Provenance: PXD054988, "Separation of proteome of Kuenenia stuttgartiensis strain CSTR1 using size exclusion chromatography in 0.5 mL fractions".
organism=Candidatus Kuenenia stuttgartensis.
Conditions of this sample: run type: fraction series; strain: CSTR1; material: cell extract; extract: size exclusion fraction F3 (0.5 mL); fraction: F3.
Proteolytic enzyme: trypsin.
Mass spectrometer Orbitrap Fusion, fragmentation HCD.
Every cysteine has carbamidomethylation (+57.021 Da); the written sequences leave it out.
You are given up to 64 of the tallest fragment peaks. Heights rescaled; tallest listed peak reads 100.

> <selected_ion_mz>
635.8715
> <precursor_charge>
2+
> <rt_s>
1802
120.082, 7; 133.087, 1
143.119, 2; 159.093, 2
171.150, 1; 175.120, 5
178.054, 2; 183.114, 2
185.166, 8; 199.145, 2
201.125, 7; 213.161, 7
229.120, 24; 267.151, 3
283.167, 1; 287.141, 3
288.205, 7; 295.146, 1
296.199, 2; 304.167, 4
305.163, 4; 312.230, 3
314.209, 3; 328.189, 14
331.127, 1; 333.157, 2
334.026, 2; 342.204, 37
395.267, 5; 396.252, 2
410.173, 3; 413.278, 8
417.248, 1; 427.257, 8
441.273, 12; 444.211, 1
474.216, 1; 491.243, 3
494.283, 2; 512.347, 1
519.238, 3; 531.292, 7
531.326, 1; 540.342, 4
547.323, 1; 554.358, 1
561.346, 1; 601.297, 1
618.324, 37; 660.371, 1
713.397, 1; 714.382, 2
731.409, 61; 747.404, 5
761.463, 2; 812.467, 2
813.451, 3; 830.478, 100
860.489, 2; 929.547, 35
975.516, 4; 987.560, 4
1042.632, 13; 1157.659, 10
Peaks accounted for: internal VV-CO at 171.15, y1 at 175.12, internal LV-CO at 185.17, internal VV at 199.15, a2 at 201.13, internal LV at 213.16, b2 at 229.12, y2 at 288.21, internal LVV at 312.23, a3 at 314.21, internal DLV at 328.19, internal SNE at 331.13, b3 at 342.20, a4 at 413.28, y3 at 417.25, internal DLVV at 427.26, b4 at 441.27, internal LSNE at 444.21, a5 at 512.35, y4 at 531.29, b5 at 540.34, y5-NH3 at 601.30, y5 at 618.32, y6-H2O at 713.40, y6-NH3 at 714.38, y6 at 731.41, y7-H2O at 812.47, y7-NH3 at 813.45, y7 at 830.48, y8 at 929.55, y9 at 1042.63, y10 at 1157.66
Candidates:
* IDLVVLSNELR	0.99
Modified residues: none
Monoisotopic mass: 1269.7293 Da
Bond coverage: 10 of 10
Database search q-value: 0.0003
Species: Kuenenia stuttgartiensis
Order not fixed by the main ion series: none
Probably mixed in: FFDISELAATR, charge 2, m/z 635.33; its peaks: b2 at 295.15, b3 at 410.17, y5 at 531.33, y6 at 660.37, y7 at 747.40, y8 at 860.49, y9 at 975.52